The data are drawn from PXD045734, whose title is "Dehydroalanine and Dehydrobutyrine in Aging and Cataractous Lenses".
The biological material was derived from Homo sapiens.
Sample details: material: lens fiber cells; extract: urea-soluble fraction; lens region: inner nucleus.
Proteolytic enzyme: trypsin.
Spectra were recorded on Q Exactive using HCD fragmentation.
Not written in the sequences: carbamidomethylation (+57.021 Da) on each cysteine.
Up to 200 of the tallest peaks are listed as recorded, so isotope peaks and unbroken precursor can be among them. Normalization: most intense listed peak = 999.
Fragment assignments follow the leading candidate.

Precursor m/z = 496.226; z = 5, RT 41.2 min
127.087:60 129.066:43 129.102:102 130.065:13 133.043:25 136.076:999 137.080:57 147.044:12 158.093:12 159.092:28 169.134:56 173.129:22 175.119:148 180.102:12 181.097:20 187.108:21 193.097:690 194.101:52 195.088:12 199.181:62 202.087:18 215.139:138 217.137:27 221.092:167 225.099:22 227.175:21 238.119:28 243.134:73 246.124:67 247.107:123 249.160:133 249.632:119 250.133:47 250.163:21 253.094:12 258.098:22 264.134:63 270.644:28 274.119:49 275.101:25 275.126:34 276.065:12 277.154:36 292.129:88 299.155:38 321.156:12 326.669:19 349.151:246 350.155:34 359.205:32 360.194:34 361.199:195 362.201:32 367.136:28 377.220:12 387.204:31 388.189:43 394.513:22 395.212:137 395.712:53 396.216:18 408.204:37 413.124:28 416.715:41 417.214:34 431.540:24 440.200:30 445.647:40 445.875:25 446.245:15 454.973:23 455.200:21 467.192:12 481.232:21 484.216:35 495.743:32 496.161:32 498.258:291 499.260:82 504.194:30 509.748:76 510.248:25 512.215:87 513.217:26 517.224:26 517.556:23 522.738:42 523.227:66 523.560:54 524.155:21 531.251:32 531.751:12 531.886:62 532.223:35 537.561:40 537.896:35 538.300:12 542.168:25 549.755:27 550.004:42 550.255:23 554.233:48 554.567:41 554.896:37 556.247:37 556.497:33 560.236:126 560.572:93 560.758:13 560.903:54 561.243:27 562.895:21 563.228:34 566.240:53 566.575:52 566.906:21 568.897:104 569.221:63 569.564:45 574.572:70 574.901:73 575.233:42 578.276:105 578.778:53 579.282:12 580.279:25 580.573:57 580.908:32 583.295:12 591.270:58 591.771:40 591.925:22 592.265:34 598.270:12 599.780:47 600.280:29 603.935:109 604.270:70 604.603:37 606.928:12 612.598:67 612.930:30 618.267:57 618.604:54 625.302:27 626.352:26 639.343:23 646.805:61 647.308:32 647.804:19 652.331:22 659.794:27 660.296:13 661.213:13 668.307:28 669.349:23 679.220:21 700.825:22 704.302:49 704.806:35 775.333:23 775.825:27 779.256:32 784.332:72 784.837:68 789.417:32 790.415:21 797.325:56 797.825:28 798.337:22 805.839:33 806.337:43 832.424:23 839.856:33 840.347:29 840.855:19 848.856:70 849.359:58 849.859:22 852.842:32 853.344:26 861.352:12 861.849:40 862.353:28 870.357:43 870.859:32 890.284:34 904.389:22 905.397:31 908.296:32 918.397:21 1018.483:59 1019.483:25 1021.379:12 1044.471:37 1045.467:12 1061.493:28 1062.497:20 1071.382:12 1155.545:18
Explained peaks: no ion series assigned
Putative peptide: no reliable match